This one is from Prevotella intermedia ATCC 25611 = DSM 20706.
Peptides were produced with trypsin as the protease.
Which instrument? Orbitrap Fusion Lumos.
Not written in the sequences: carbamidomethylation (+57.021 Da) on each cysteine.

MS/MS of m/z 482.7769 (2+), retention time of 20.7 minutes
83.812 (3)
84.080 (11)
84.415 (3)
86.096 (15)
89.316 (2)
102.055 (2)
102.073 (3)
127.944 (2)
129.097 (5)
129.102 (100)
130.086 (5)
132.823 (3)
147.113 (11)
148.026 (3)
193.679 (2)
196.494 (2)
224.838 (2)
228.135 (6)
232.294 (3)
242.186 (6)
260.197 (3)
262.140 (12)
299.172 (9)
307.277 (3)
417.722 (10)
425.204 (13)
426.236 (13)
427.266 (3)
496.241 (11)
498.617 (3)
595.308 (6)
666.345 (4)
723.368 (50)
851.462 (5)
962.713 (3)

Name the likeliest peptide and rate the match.
LKGAVAYDK
Confidence in the match: confident

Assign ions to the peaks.
K-NH3 immonium at 84.080, L/I immonium at 86.096, y1-H2O at 129.102, y1-NH3 at 130.086, y1 at 147.113, internal GAV at 228.135, b2 at 242.186, y2 at 262.140, internal GAVA at 299.172, y8-NH3²⁺ at 417.722, y3 at 425.204, y8²⁺ at 426.236, y4 at 496.241, y5 at 595.308, y6 at 666.345, y7 at 723.368, y8 at 851.462